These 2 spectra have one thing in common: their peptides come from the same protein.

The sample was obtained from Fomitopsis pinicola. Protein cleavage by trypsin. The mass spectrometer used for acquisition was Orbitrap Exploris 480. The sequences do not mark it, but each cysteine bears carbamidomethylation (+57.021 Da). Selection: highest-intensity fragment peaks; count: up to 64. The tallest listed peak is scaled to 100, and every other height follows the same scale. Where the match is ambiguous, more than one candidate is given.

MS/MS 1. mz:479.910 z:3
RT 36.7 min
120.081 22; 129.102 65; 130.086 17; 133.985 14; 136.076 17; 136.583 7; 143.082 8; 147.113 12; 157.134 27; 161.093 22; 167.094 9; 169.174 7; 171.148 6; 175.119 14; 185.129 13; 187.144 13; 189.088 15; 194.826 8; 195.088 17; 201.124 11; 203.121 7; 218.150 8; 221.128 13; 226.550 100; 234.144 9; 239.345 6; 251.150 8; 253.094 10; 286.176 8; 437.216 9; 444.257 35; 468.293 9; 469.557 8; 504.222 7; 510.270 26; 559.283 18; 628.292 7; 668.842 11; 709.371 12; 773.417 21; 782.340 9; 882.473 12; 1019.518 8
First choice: TSMVHDLADHLAK
Posterior probability: 99%
Matched peaks:
120.081 22 "?"; 129.102 65 "y1-H2O"; 130.086 17 "y1-NH3"; 133.985 14 "?"; 136.076 17 "?"; 136.583 7 "?"; 143.082 8 "?"; 147.113 12 "y1"; 157.134 27 "?"; 161.093 22 "a2"; 167.094 9 "?"; 169.174 7 "?"; 171.148 6 "?"; 175.119 14 "?"; 185.129 13 "?"; 187.144 13 "?"; 189.088 15 "b2"; 194.826 8 "?"; 195.088 17 "?"; 201.124 11 "y2-NH3"; 203.121 7 "?"; 218.150 8 "y2"; 221.128 13 "?"; 226.550 100 "?"; 234.144 9 "?"; 239.345 6 "?"; 251.150 8 "?"; 253.094 10 "?"; 286.176 8 "?"; 437.216 9 "internal HDLA"; 444.257 35 "?"; 468.293 9 "y4"; 469.557 8 "?"; 504.222 7 "?"; 510.270 26 "y9²⁺"; 559.283 18 "?"; 628.292 7 "?"; 668.842 11 "y12²⁺"; 709.371 12 "?"; 773.417 21 "?"; 782.340 9 "?"; 882.473 12 "y8"; 1019.518 8 "y9"

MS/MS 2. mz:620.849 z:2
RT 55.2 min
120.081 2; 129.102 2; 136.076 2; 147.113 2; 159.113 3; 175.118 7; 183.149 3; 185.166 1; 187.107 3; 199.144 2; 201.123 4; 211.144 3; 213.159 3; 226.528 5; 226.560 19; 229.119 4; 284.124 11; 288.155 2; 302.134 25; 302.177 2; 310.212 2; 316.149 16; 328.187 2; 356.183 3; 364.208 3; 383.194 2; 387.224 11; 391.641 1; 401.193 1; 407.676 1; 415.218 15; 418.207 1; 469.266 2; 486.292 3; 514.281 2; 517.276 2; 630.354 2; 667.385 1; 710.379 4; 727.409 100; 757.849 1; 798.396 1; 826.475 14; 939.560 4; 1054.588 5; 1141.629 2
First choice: VSDLVPIVNER
Posterior probability: 99%
Matched peaks:
120.081 2 "?"; 129.102 2 "?"; 136.076 2 "?"; 147.113 2 "?"; 159.113 3 "a2"; 175.118 7 "y1"; 183.149 3 "internal PI-CO"; 185.166 1 "internal LV-CO"; 187.107 3 "b2"; 199.144 2 "?"; 201.123 4 "internal DL-CO"; 211.144 3 "internal PI"; 213.159 3 "internal LV"; 226.528 5 "?"; 226.560 19 "?"; 229.119 4 "internal DL"; 284.124 11 "b3-H2O"; 288.155 2 "?"; 302.134 25 "b3"; 302.177 2 "?"; 310.212 2 "internal LVP"; 316.149 16 "internal SDL"; 328.187 2 "internal DLV"; 356.183 3 "?"; 364.208 3 "y6²⁺"; 383.194 2 "?"; 387.224 11 "a4"; 391.641 1 "?"; 401.193 1 "?"; 407.676 1 "?"; 415.218 15 "b4"; 418.207 1 "y3"; 469.266 2 "?"; 486.292 3 "a5"; 514.281 2 "b5"; 517.276 2 "y4"; 630.354 2 "y5"; 667.385 1 "?"; 710.379 4 "y6-NH3"; 727.409 100 "y6"; 757.849 1 "?"; 798.396 1 "?"; 826.475 14 "y7"; 939.560 4 "y8"; 1054.588 5 "y9"; 1141.629 2 "y10"

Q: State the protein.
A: ubiquitinyl hydrolase 1 (FOMPIDRAFT_1021193, S8G7M1, Fomitopsis schrenkii).

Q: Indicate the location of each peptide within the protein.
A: VSDLVPIVNER (715-725), TSMVHDLADHLAK (927-939).

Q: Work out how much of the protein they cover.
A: Together they cover 24 out of 1105 residues (2%).